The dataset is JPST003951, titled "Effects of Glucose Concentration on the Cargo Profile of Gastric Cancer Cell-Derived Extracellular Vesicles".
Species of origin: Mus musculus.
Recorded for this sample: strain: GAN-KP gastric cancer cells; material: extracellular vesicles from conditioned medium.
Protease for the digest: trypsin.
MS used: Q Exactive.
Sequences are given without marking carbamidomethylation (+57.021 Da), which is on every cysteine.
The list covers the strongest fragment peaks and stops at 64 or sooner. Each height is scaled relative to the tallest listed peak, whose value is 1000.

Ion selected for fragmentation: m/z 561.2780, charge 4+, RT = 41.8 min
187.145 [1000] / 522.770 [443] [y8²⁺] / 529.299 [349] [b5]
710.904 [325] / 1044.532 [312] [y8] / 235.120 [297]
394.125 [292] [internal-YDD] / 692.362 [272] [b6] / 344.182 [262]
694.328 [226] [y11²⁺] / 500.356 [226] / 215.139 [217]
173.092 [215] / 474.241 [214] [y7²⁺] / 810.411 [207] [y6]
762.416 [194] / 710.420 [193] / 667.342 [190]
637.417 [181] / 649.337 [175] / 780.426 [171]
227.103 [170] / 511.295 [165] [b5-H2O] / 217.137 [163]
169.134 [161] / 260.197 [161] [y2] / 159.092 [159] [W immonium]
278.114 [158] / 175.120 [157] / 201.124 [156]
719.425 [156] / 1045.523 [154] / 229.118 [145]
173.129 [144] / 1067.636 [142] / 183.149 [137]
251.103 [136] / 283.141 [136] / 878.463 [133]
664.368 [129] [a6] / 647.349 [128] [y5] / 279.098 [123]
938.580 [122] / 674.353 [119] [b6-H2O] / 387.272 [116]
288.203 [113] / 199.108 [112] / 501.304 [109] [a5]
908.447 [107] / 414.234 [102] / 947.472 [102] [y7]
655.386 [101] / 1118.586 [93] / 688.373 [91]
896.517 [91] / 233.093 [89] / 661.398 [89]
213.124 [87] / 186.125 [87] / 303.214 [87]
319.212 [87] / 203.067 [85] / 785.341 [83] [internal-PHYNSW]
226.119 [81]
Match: KIASEYYDDLPHYNSWIK 90%
Theoretical neutral mass: 2241.0742 Da
Matched intensity: 31%
Cleavages seen: 8 of 17
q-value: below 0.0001
Species: Mus musculus
Observed mass: 2241.083 Da
Order not shown by the fragments: K1-E5, D8-L10, N14-W16, I17-K18